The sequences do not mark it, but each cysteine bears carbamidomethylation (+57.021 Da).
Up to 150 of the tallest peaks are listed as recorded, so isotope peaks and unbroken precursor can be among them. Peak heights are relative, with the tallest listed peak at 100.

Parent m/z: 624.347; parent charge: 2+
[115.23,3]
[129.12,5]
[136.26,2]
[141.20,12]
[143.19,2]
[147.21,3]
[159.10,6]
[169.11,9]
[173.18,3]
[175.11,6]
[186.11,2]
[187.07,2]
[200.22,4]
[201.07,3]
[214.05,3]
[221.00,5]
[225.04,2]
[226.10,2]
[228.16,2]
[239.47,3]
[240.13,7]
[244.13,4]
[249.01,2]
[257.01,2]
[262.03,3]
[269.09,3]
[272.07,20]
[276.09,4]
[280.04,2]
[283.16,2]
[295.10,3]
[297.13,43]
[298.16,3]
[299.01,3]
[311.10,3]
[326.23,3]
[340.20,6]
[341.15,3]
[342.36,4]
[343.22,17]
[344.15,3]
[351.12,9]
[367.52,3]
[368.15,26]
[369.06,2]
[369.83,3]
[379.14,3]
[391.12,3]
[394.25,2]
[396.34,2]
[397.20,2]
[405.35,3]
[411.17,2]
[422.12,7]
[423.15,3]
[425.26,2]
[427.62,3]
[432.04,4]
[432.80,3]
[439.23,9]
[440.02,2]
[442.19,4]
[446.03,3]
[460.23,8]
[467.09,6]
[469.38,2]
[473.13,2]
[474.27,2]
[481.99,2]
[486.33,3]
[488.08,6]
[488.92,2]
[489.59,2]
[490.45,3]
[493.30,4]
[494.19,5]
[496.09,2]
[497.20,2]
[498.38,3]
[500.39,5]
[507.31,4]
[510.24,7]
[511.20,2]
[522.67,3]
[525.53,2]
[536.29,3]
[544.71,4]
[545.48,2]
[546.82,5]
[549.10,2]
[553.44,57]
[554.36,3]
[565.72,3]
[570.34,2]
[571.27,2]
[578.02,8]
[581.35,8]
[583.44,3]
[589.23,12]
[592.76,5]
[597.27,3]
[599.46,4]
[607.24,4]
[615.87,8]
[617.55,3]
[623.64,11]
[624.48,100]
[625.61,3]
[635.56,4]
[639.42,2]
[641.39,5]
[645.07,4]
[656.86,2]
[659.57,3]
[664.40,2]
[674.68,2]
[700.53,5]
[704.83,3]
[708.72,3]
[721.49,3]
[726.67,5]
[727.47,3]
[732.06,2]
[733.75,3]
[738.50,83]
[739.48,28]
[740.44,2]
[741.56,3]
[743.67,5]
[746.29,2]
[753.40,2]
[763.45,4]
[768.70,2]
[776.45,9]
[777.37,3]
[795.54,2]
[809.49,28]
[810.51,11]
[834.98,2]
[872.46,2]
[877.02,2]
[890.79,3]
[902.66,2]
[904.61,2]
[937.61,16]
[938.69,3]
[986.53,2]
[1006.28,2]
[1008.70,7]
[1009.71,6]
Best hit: AAPAQAPAQVPAR
Confidence in the match: almost certain
Modified residues: none
Molecular formula: C54H90N18O16
Calculated monoisotopic mass: 1246.6782 Da
Bonds covered: 9 of 12
Protein: ABC-2 type transporter (Mchl_0501, B7L1P2)
Residues: 2-14
Protein's organism: Methylorubrum extorquens
Measured neutral mass: 1246.679 Da
Order taken from the database: Q9-V10, P11-A12
Peak assignments: 143.19 b2, 175.11 y1, 240.13 b3, 283.16 a4, 311.10 b4, 343.22 y3, 422.12 b5-NH3, 423.15 b5-NH3 iso1, 439.23 b5, 493.30 b6-NH3, 510.24 b6, 511.20 b6 iso1, 553.44 y11²⁺, 570.34 y5, 589.23 y12²⁺ or b7-H2O, 641.39 y6, 738.50 y7, 739.48 y7 iso1, 809.49 y8, 810.51 y8 iso1, 937.61 y9, 938.69 y9 iso1, 1008.70 y10

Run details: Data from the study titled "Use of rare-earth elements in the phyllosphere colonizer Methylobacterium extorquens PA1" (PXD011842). Taxon: Methylorubrum extorquens PA1. Sample details: strain: PA1; material: bacterial cells. Proteins were cut into peptides with trypsin. The instrument was Orbitrap Fusion, and the fragmentation method was HCD. The fragment scans are low resolution (about ±0.5 m/z).